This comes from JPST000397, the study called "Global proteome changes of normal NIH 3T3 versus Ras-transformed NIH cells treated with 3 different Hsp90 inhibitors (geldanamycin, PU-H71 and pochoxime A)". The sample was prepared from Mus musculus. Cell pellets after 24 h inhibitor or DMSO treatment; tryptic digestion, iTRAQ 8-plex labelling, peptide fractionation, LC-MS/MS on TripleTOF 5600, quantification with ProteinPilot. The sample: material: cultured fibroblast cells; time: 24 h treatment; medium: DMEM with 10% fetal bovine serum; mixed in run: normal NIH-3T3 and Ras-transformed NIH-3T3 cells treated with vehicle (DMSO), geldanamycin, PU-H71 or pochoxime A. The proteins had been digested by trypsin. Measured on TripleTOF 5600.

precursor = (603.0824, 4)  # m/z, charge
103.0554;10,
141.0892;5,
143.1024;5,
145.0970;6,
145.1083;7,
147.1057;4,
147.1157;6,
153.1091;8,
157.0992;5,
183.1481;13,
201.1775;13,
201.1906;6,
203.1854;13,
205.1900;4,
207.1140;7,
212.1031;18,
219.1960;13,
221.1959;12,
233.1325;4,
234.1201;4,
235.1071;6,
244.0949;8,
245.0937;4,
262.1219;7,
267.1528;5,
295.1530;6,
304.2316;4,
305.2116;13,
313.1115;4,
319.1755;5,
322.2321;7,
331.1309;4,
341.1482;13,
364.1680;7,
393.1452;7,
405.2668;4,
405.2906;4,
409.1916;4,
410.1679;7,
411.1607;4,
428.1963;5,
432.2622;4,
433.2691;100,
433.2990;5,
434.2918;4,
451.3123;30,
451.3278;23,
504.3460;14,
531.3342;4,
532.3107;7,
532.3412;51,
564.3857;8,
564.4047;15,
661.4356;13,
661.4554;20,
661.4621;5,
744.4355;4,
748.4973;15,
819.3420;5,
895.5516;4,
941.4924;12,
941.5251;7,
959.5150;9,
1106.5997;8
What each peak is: 433.2691 is b1, 532.3412 is b2, 451.3123 is y1, 661.4554 is y3, 212.1031 is int(PN), 564.4047 is y2, 748.4973 is y4, 504.3460 is a2, 341.1482 is int(PNE), 305.2116 is intact tag, 941.4924 is b6-H2O, 959.5150 is b6, 244.0949 is int(NE), 1106.5997 is b7, 262.1219 is int(FN), 207.1140 is int(SF-CO), 235.1071 is int(SF), 434.2918 is y1-NH3, 895.5516 is y5, 409.1916 is int(FFN)
Top candidate: [iTRAQ8plex]-QVPNESFFNFFSPLK[iTRAQ8plex] (confidence 99%)
Chemical formula: C101[13C]14H169N25[15N]2O29; Calculated monoisotopic mass: 2408.2990 Da; Mass error: +0.6 ppm; Share of listed intensity explained: 54%; Bond coverage: 9 of 14; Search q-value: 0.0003; Source protein: Nucleosome assembly protein 1-like 4 (Nap1l4, Q78ZA7); Species: Mus musculus; Observed mass: 2408.300 Da